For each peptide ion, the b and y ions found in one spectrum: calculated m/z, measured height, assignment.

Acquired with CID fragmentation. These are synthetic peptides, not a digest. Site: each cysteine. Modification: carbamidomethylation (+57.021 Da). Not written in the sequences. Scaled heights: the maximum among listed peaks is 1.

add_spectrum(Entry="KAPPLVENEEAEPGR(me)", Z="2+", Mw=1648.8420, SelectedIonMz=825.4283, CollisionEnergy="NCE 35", peaks=[(343.209, 0.06, "y3+"), (522.733, 0.03, "y9++"), (543.289, 0.02, "y5+"), (672.331, 0.02, "y6+"), (677.336, 0.02, "y12++"), (725.862, 1.00, "y13++"), (761.381, 0.07, "y14++"), (915.417, 0.02, "y8+"), (1044.459, 0.04, "y9+"), (1143.528, 0.03, "y10+"), (1307.648, 0.05, "b12+"), (1353.664, 0.04, "y12+"), (1450.717, 0.01, "y13+")])

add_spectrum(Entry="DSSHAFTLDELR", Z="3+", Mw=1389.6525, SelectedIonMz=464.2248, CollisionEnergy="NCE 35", peaks=[(175.119, 0.03, "y1+"), (203.066, 0.02, "b2+"), (266.640, 0.07, "y4++"), (288.203, 0.12, "y2+"), (323.182, 0.28, "y5++"), (373.706, 0.30, "y6++"), (417.246, 0.19, "y3+"), (430.201, 0.31, "b8++"), (447.240, 0.01, "y7++"), (487.714, 0.09, "b9++"), (532.273, 1.00, "y4+"), (552.236, 0.06, "b10++"), (594.804, 0.16, "y10++"), (608.778, 0.01, "b11++"), (638.320, 0.01, "y11++"), (645.357, 0.27, "y5+"), (746.404, 0.24, "y6+"), (859.394, 0.04, "b8+")])

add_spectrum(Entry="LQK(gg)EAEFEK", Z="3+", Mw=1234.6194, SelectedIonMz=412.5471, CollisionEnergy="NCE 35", peaks=[(147.113, 0.06, "y1+"), (212.116, 0.02, "y3++"), (242.150, 0.38, "b2+"), (276.155, 0.07, "y2+"), (307.169, 0.30, "b4++"), (312.155, 0.16, "y5++"), (342.687, 0.30, "b5++"), (376.677, 0.03, "y6++"), (423.224, 0.50, "y3+"), (480.743, 0.07, "b7++"), (484.288, 0.07, "b3+"), (497.746, 1.00, "y7++"), (545.264, 0.05, "b8++"), (552.266, 0.58, "y4+"), (561.775, 0.93, "y8++"), (613.330, 0.12, "b4+"), (623.304, 0.40, "y5+"), (684.367, 0.04, "b5+"), (752.346, 0.06, "y6+"), (813.410, 0.01, "b6+")])

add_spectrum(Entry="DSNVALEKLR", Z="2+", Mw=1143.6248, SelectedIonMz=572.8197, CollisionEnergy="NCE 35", peaks=[(175.119, 0.03, "y1+"), (288.203, 0.05, "y2+"), (317.109, 0.10, "b3+"), (365.235, 0.03, "y6++"), (414.769, 0.05, "y7++"), (416.298, 0.17, "y3+"), (471.790, 0.06, "y8++"), (485.764, 0.02, "b9++"), (487.215, 0.04, "b5+"), (515.306, 1.00, "y9++"), (545.341, 0.19, "y4+"), (600.299, 0.03, "b6+"), (658.425, 0.24, "y5+"), (729.462, 0.71, "y6+"), (828.530, 0.12, "y7+"), (942.573, 0.02, "y8+"), (970.520, 0.03, "b9+")])

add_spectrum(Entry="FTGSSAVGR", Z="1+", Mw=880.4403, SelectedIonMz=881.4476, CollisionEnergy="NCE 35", peaks=[(306.145, 0.05, "b3+"), (331.209, 0.23, "y3+"), (393.177, 0.20, "b4+"), (402.246, 0.56, "y4+"), (480.209, 0.07, "b5+"), (489.278, 0.44, "y5+"), (551.246, 0.34, "b6+"), (576.310, 0.33, "y6+"), (633.331, 1.00, "y7+"), (650.314, 0.46, "b7+"), (707.336, 0.13, "b8+"), (734.379, 0.34, "y8+")])

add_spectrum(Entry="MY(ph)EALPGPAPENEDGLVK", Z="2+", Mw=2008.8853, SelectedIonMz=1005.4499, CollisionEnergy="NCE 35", peaks=[(375.077, 0.03, "b2+"), (416.287, 0.02, "y4+"), (504.120, 0.05, "b3+"), (575.157, 0.13, "b4+"), (660.356, 0.05, "y6+"), (661.833, 0.03, "y13++"), (688.241, 0.22, "b5+"), (718.375, 0.02, "y14++"), (774.399, 0.01, "y7+"), (785.294, 0.02, "b6+"), (842.315, 0.01, "b7+"), (1168.584, 0.04, "y11+"), (1225.606, 0.04, "y12+"), (1322.659, 1.00, "y13+"), (1435.743, 0.04, "y14+"), (1506.780, 0.02, "y15+"), (1594.613, 0.01, "b14+"), (1863.787, 0.02, "b17+")])

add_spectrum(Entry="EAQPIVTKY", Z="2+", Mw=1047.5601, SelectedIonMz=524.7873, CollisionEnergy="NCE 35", peaks=[(182.081, 0.13, "y1+"), (201.087, 0.03, "b2+"), (310.176, 0.25, "y2+"), (312.192, 0.05, "y5++"), (329.146, 0.12, "b3+"), (360.718, 0.14, "y6++"), (411.224, 0.85, "y3+"), (424.747, 0.13, "y7++"), (434.250, 0.09, "b8++"), (510.292, 0.32, "y4+"), (539.282, 0.12, "b5+"), (623.376, 0.03, "y5+"), (638.351, 0.13, "b6+"), (720.429, 1.00, "y6+"), (739.398, 0.13, "b7+"), (848.488, 0.07, "y7+"), (867.493, 0.13, "b8+")])

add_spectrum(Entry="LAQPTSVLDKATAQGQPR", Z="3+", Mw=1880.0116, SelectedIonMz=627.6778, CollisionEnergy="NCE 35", peaks=[(272.172, 0.01, "y2+"), (313.187, 0.07, "b3+"), (328.677, 0.01, "y6++"), (457.252, 0.03, "y4+"), (478.767, 0.02, "y9++"), (536.281, 0.02, "y10++"), (562.819, 0.01, "b11++"), (585.310, 0.03, "y5+"), (592.823, 0.04, "y11++"), (613.343, 0.02, "b12++"), (642.357, 0.02, "y12++"), (648.862, 0.02, "b13++"), (656.347, 0.02, "y6+"), (685.873, 0.02, "y13++"), (697.388, 0.01, "b7+"), (712.891, 0.03, "b14++"), (736.397, 0.02, "y14++"), (741.402, 0.01, "b15++"), (757.395, 0.01, "y7+"), (784.923, 1.00, "y15++"), (805.431, 0.02, "b16++"), (828.432, 0.01, "y8+"), (848.952, 0.12, "y16++"), (884.471, 0.03, "y17++")])

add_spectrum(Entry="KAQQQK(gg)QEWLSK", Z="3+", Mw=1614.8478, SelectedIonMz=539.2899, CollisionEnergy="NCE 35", peaks=[(200.139, 0.09, "b2+"), (228.632, 0.02, "b4++"), (234.145, 0.42, "y2+"), (267.158, 0.02, "y4++"), (292.661, 0.01, "b5++"), (328.198, 0.28, "b3+"), (331.679, 0.02, "y5++"), (347.229, 0.37, "y3+"), (395.708, 0.19, "y6++"), (413.730, 0.44, "b6++"), (456.257, 0.22, "b4+"), (477.759, 0.33, "b7++"), (516.777, 0.88, "y7++"), (533.308, 0.95, "y4+"), (580.807, 0.18, "y8++"), (584.315, 0.45, "b5+"), (635.320, 0.41, "b9++"), (644.836, 0.30, "y9++"), (662.351, 1.00, "y5+"), (691.862, 0.80, "b10++"), (708.865, 0.14, "y10++"), (735.378, 0.67, "b11++"), (744.384, 0.65, "y11++"), (790.409, 0.88, "y6+"), (826.453, 0.10, "b6+"), (954.512, 0.03, "b7+"), (1032.547, 0.09, "y7+"), (1083.554, 0.01, "b8+")])

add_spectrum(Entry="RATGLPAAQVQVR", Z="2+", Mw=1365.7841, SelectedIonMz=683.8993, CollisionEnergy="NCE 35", peaks=[(228.146, 0.07, "b2+"), (274.187, 0.04, "y2+"), (298.679, 0.05, "b6++"), (329.193, 0.02, "b3+"), (334.198, 0.04, "b7++"), (350.709, 0.02, "y6++"), (369.716, 0.14, "b8++"), (386.215, 0.11, "b4+"), (402.246, 0.04, "y3+"), (433.746, 0.04, "b9++"), (434.754, 0.08, "y8++"), (483.280, 0.14, "b10++"), (491.296, 0.02, "y9++"), (499.299, 0.52, "b5+"), (501.314, 0.07, "y4+"), (547.309, 0.04, "b11++"), (570.330, 0.03, "y11++"), (596.352, 0.06, "b6+"), (629.373, 0.06, "y5+"), (667.389, 0.34, "b7+"), (700.410, 0.08, "y6+"), (738.426, 0.27, "b8+"), (771.447, 0.05, "y7+"), (866.484, 0.50, "b9+"), (868.500, 1.00, "y8+"), (965.553, 0.35, "b10+"), (981.584, 0.09, "y9+"), (1038.605, 0.15, "y10+"), (1093.611, 0.26, "b11+"), (1139.653, 0.26, "y11+"), (1192.680, 0.35, "b12+"), (1210.690, 0.35, "y12+")])

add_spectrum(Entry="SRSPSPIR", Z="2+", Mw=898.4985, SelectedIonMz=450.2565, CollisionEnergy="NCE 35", peaks=[(175.119, 0.62, "y1+"), (214.616, 0.01, "b4++"), (236.648, 0.02, "y4++"), (244.140, 0.34, "b2+"), (258.132, 0.01, "b5++"), (285.174, 0.05, "y5++"), (288.203, 0.07, "y2+"), (306.659, 0.15, "b6++"), (328.690, 0.04, "y6++"), (331.172, 0.23, "b3+"), (363.201, 0.07, "b7++"), (385.256, 0.15, "y3+"), (406.741, 0.10, "y7++"), (428.225, 0.22, "b4+"), (472.288, 0.07, "y4+"), (515.257, 0.33, "b5+"), (569.341, 0.78, "y5+"), (612.310, 0.06, "b6+"), (656.373, 1.00, "y6+"), (725.394, 0.84, "b7+")])

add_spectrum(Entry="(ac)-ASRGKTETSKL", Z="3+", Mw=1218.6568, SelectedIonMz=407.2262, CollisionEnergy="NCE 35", peaks=[(132.102, 0.08, "y1+"), (260.197, 0.04, "y2+"), (322.180, 0.17, "b6++"), (339.687, 0.07, "y6++"), (347.229, 0.05, "y3+"), (357.188, 0.05, "b3+"), (386.701, 0.11, "b7++"), (414.210, 0.02, "b4+"), (432.245, 0.03, "y8++"), (437.225, 0.02, "b8++"), (448.277, 0.24, "y4+"), (480.741, 0.07, "b9++"), (542.305, 0.65, "b5+"), (544.788, 0.75, "b10++"), (553.812, 1.00, "y10++"), (577.319, 0.11, "y5+"), (643.352, 0.02, "b6+"), (678.367, 0.06, "y6+"), (772.395, 0.03, "b7+"), (873.442, 0.01, "b8+"), (960.474, 0.02, "b9+")])

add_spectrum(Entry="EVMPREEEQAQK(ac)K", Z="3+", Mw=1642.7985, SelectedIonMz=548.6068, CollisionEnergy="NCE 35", peaks=[(229.118, 0.02, "b2+"), (258.661, 0.03, "y4++"), (317.218, 0.06, "y2+"), (322.690, 0.07, "y5++"), (387.211, 0.05, "y6++"), (445.277, 0.17, "y3+"), (500.724, 0.03, "b8++"), (516.314, 0.24, "y4+"), (564.753, 0.01, "b9++"), (594.304, 0.06, "y9++"), (600.272, 0.01, "b10++"), (642.831, 1.00, "y10++"), (644.373, 0.15, "y5+"), (708.351, 0.21, "y11++"), (749.354, 0.01, "b12++"), (757.885, 0.03, "y12++"), (773.415, 0.03, "y6+")])

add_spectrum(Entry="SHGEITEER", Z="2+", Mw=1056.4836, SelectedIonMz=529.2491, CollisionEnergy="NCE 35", peaks=[(175.119, 0.03, "y1+"), (225.098, 0.51, "b2+"), (282.120, 0.05, "b3+"), (304.162, 0.27, "y2+"), (324.172, 0.02, "y5++"), (411.162, 0.07, "b4+"), (433.204, 0.05, "y3+"), (442.193, 0.03, "b8++"), (485.733, 0.16, "y8++"), (524.246, 0.05, "b5+"), (625.294, 0.01, "b6+"), (647.336, 0.11, "y5+"), (754.337, 0.11, "b7+"), (776.378, 0.11, "y6+"), (833.400, 1.00, "y7+"), (883.379, 0.05, "b8+"), (970.459, 0.01, "y8+")])